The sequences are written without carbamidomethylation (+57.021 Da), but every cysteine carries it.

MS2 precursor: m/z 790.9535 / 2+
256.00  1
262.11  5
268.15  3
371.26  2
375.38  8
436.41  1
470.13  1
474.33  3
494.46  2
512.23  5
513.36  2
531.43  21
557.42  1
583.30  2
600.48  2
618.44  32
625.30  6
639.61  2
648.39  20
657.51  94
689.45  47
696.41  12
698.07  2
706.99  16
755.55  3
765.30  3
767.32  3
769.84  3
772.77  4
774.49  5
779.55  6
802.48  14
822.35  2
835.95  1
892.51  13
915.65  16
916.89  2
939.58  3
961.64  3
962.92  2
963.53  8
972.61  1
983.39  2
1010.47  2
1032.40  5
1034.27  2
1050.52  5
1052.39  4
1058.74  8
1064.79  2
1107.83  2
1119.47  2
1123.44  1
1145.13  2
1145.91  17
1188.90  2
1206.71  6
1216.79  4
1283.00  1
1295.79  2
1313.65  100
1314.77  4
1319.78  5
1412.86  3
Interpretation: APVPASE(+14.02)LLASGVLSR
Conf.: 0.90
Chemical formula: C70H121N19O22
Calculated mass: 1579.8934 Da
Error: -0.6 ppm
Matched intensity: 82%
Bonds covered: 14 of 15
From protein: Plectin (PLEC, Q15149)
Taxon: Homo sapiens
Residues the ladder does not order: S15-R16
Ion assignments:
- y2, 262.11
- b3, 268.15
- y3, 375.38
- y4, 474.33
- y5, 531.43
- y6, 618.44
- b7-H2O, 648.39
- y13++, 657.51
- y7, 689.45
- y14++, 706.99
- y15++, 755.55
- b8, 779.55
- y8, 802.48
- b9, 892.51
- y9, 915.65
- b10, 963.53
- b11, 1050.52
- y10, 1058.74
- y11, 1145.91
- b13, 1206.71
- y12, 1216.79
- y13-H2O, 1295.79
- y13, 1313.65
- y13 isotope, 1314.77
- b14, 1319.78
- y14, 1412.86

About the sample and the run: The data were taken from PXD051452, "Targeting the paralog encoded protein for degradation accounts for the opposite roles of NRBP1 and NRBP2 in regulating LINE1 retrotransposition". The sample was prepared from Homo sapiens. Conditions of this sample: strain: MCF-7; material: cells; extract: immunoprecipitate, in-gel trypsin digest. Digested with trypsin. Fragment m/z values are accurate only to about 0.5.